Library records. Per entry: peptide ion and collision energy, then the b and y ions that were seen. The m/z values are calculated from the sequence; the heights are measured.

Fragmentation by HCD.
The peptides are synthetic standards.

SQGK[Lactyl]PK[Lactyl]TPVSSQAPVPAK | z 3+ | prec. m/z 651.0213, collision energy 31
147.113=30 "y(1)"
216.098=46 "b(2)"
218.150=5 "y(2)"
315.203=100 "y(3)"
399.229=55 "y(8)(2+)"
436.230=16 "b(7)(2+)"
473.235=54 "b(4)"
484.756=1 "b(8)(2+)"
511.324=43 "y(5)"
540.806=16 "y(11)(2+)"
570.288=16 "b(5)"
577.806=6 "b(10)(2+)"
582.361=22 "y(6)"
710.420=10 "y(7)"
739.914=10 "y(14)(2+)"
770.404=7 "b(6)"
797.452=5 "y(8)"
871.452=25 "b(7)"
884.484=70 "y(9)"
968.505=13 "b(8)"
983.552=7 "y(10)"
1080.605=34 "y(11)"
1154.605=4 "b(10)"
1181.652=4 "y(12)"
1241.637=2 "b(11)"
1369.696=3 "b(12)"

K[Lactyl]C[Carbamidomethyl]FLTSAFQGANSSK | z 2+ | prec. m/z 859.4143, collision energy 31
147.113=19 "y(1)"
234.145=16 "y(2)"
321.177=20 "y(3)"
361.154=1 "b(2)"
435.220=41 "y(4)"
455.225=2 "y(9)(2+)"
506.257=16 "y(5)"
563.278=80 "y(6)"
621.307=24 "b(4)"
679.341=2 "y(13)(2+)"
691.337=39 "y(7)"
838.405=62 "y(8)"
909.442=43 "y(9)"
996.474=82 "y(10)"
1097.522=100 "y(11)"
1155.550=63 "b(9)"
1210.606=42 "y(12)"
1212.572=1 "b(10)"
1357.675=45 "y(13)"
1397.652=7 "b(12)"

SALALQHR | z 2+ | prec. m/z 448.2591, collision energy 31
159.076=41 "b(2)"
175.119=50 "y(1)"
272.160=38 "b(3)"
277.164=7 "y(4)(2+)"
312.178=18 "y(2)"
312.682=13 "y(5)(2+)"
343.198=21 "b(4)"
369.224=33 "y(6)(2+)"
404.743=6 "y(7)(2+)"
440.236=44 "y(3)"
456.282=1 "b(5)"
553.320=60 "y(4)"
584.340=3 "b(6)"
624.358=100 "y(5)"
737.442=35 "y(6)"
808.479=1 "y(7)"